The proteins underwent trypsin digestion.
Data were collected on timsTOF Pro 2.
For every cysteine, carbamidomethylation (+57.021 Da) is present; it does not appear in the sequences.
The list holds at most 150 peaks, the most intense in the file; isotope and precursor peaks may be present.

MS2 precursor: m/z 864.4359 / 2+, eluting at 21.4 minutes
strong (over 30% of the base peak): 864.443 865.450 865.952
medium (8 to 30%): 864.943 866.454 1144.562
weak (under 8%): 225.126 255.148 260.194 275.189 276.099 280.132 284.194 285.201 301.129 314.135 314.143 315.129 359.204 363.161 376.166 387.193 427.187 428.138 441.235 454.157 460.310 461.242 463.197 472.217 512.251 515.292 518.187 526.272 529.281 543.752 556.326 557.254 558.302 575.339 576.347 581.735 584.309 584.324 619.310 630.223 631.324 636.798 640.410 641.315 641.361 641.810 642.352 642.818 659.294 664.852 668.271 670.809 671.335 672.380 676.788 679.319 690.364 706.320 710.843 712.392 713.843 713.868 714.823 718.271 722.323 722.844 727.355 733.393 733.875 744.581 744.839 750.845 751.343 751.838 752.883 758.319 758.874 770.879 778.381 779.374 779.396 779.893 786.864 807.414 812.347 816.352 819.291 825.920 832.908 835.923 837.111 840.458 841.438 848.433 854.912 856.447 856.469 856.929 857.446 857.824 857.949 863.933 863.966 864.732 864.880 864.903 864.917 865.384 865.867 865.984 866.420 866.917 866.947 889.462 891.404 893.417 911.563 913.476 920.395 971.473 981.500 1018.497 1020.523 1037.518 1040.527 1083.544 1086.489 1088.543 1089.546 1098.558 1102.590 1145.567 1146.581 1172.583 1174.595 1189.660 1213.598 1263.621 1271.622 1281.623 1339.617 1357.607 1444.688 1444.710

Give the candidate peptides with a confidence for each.
1. GLIYHGTNLEDGVPSR (99%)

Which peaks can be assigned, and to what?
359.204 -> y3+; 515.292 -> y5+; 1144.562 -> y11+; 1281.623 -> y12+; 641.315 -> y12++; 1444.710 -> y13+; 722.844 -> y13++; 779.374 -> y14++; 835.923 -> y15++; 284.194 -> b3+; 584.324 -> b5+; 856.447 -> b8+; 1098.558 -> b10+; 1213.598 -> b11+; 733.875 -> b14++; 1263.621 -> y12-H2O+; 713.843 -> y13-H2O++; 770.879 -> y14-NH3++; 556.326 -> a5+; 864.443 -> prec++; 857.446 -> b8+ isotope; 1145.567 -> y11+ isotope

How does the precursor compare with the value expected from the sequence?
The calculated m/z comes out at 864.4392, for an error of -3.8 ppm.

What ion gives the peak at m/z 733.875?
For m/z 733.875, the assignment is b14++: the first 14 residues (GLIYHGTNLEDGVP), charge 2+.